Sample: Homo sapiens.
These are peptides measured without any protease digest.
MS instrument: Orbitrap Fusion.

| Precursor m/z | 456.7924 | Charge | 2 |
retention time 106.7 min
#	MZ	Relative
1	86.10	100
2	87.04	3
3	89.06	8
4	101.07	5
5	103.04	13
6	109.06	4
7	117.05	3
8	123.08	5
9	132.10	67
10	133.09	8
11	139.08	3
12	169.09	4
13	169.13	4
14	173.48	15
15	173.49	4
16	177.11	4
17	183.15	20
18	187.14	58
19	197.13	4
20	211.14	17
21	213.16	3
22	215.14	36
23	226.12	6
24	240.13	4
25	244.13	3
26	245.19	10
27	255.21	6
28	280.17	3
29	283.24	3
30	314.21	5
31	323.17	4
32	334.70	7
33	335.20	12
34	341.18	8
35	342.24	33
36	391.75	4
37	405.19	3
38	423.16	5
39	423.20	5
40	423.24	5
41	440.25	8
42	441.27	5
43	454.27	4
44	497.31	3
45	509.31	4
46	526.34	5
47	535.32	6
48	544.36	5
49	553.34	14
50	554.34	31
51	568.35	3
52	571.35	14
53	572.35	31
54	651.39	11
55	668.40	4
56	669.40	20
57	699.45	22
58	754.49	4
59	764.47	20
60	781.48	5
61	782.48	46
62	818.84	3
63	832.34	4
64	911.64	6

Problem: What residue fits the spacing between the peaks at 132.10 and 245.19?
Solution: Peak-to-peak difference 113.09; matches leucine or isoleucine (L/I), residue mass 113.08.

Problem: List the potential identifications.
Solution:
  TLVGSLPLL (confidence 98%)

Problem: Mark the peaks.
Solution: 132.10 -> y1, 245.19 -> y2, 342.24 -> y3, 215.14 -> b2, 314.21 -> b3, 571.35 -> b6, 668.40 -> b7, 781.48 -> b8, 197.13 -> b2-H2O, 440.25 -> b5-H2O, 553.34 -> b6-H2O, 187.14 -> a2, 183.15 -> int(LP-CO), 211.14 -> int(LP), 213.16 -> int(LV), 226.12 -> int(VGS-H2O), 244.13 -> int(VGS), 86.10 -> L/I immonium

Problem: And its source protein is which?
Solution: NADH-ubiquinone oxidoreductase chain 4 (MT-ND4, P03905), residues 153 to 161.

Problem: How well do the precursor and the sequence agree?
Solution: The m/z calculates to 456.7919, so the error is +1.2 ppm.